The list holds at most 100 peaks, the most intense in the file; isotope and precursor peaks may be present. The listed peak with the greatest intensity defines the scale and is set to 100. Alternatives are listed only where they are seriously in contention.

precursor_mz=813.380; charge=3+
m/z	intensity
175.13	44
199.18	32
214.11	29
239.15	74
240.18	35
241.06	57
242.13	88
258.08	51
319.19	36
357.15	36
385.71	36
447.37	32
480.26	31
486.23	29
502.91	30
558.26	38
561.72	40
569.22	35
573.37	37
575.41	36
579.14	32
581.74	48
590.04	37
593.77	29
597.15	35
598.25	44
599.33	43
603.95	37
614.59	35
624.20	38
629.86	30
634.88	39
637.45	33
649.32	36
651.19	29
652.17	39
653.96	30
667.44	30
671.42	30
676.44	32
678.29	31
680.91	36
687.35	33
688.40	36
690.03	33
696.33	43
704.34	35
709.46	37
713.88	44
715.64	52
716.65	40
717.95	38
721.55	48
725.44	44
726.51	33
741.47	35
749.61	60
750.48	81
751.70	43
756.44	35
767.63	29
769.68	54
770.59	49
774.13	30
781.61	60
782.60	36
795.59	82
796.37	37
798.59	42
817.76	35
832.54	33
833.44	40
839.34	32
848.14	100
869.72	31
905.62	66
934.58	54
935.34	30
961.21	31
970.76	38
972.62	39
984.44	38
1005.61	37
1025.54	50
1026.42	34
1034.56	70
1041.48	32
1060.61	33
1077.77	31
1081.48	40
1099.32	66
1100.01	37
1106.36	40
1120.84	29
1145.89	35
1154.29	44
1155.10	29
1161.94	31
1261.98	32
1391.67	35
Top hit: (+42.01)-AQEEEDVRDYNLTEEQKATK
Confidence: 99%
Monoisotopic mass: 2437.1245 Da
Backbone bonds with an ion: 12 of 19
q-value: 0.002
Protein match: Protein archease (Zbtb8os, Q505B7)
Protein positions: 2-21
Species: Mus musculus
Neutral mass: 2437.118 Da
Residues whose order the peaks leave open: A1-Q2, R8-N11, A18-K20
Fragment assignments:
a2	214.11
b2	242.13
y3	319.19
y4	447.37
y5	575.41
y11-18^2	653.96
b11^2	696.33
y6	704.34
y13^2	798.59
y7	833.44
y14^2	848.14
y15^2	905.62
y8	934.58
y17^2	1034.56
b17^2	1060.61
y18^2	1099.32
b11	1391.67

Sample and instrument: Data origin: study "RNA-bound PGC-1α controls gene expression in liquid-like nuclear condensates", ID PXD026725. The origin of the sample is Mus musculus. Enzymatic digestion was performed using trypsin. Fragment m/z values are accurate only to about 0.5.